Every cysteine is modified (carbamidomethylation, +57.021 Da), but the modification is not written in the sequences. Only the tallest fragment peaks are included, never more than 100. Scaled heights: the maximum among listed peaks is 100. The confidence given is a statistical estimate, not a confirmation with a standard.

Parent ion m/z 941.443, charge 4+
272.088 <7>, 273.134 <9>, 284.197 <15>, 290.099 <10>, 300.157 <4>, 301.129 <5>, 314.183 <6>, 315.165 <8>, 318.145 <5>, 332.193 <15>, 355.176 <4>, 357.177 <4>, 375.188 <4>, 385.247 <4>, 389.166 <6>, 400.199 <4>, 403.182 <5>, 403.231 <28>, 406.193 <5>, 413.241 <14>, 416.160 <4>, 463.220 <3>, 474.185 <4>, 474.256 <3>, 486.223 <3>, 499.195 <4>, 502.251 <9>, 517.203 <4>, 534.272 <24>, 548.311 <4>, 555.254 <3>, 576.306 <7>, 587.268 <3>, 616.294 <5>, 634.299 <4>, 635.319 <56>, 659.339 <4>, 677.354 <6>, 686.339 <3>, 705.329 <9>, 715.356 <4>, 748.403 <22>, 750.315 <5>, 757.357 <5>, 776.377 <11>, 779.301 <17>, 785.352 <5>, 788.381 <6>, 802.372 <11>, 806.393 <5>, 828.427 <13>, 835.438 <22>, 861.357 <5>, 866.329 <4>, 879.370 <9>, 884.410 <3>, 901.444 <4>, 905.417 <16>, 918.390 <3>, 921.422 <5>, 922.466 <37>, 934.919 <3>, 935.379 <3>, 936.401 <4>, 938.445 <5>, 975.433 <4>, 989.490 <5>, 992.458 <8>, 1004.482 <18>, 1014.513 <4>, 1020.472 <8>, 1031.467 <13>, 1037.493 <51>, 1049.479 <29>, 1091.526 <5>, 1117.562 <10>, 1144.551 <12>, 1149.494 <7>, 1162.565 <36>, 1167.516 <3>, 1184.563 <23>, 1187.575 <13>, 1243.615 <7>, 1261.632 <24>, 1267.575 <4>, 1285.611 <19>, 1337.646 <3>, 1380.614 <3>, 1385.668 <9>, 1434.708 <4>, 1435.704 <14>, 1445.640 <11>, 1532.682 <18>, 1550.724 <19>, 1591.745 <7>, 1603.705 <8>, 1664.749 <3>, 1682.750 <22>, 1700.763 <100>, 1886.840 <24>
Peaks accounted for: 272.088 SSD-H2O internal, 273.134 NW-CO internal, 284.197 b3, 290.099 SSD internal, 301.129 NW internal, 314.183 y3-H2O, 315.165 y3-NH3, 332.193 y3, 355.176 WPA internal, 357.177 DQI internal, 385.247 a4, 389.166 VSSD internal, 400.199 VNW internal, 403.182 SSDI internal, 403.231 y4, 413.241 b4, 416.160 PASC internal, 474.185 TEDQ internal, 486.223 EDQI internal, 534.272 y5, 548.311 a5, 576.306 b5, 634.299 y12-H2O++, 635.319 y6, 659.339 b6-H2O, 677.354 b6, 748.403 y7, 788.381 b7-H2O, 806.393 b7, 835.438 y8, 921.422 b8, 922.466 y9, 934.919 y17-H2O++, 1020.472 y10-NH3, 1031.467 b9-H2O, 1037.493 y10, 1049.479 b9, 1144.551 b10-H2O, 1162.565 b10, 1184.563 y11, 1243.615 b11-H2O, 1261.632 b11, 1285.611 y12, 1435.704 b13, 1445.640 y13, 1532.682 y14, 1550.724 b14, 1603.705 y15, 1682.750 y16-H2O, 1700.763 y16, 1886.840 y17
Peptide call: GILEYTEDQIVSSDIVNWPASCTFDSSLTMAQGK (99%)
Mods: only the fixed ones
Theoretical neutral mass: 3761.7441 Da
Matched intensity: 72%
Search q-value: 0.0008
Protein match: Glyceraldehyde-3-phosphate dehydrogenase 2 (gap2, A0ABY3Z951)
Protein positions: 272-305
Organism: Streptomyces rimosus
Observed mass: 3761.743 Da
Residues whose order the peaks leave open: G1-L3, I15-N17, Q32-K34

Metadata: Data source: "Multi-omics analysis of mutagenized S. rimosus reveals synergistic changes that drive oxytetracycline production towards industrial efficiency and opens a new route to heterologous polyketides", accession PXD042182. Origin (species): Streptomyces rimosus subsp. rimosus. Conditions of this sample: material: cells. Digestion enzyme: trypsin. The data come from Q Exactive HF. Note that fragments of known charge are reported as if singly charged.